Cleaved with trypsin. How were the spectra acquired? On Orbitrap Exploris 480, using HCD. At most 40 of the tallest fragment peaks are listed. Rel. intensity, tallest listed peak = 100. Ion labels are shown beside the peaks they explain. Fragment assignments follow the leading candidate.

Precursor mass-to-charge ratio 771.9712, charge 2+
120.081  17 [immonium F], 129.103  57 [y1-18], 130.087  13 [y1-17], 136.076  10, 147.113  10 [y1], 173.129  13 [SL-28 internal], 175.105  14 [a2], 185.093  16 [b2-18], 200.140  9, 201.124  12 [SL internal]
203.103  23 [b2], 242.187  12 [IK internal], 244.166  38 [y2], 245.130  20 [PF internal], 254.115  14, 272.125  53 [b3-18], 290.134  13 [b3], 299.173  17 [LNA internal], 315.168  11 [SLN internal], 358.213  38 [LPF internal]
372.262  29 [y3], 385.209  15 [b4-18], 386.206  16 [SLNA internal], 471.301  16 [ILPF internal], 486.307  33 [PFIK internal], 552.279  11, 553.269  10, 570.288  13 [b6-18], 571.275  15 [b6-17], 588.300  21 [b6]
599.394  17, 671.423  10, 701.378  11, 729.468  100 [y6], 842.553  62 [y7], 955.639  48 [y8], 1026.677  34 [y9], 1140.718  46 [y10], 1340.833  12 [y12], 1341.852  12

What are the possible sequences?
TTSLNAILPFIKPK, probability 99%

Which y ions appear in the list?
y1, y2, y3, y6, y7, y8, y9, y10 and y12.

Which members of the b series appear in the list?
b2, b3 and b6.

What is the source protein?
Flagella accessory protein I (flaI, Q6LWN4, Methanococcus maripaludis), residues 307 to 320.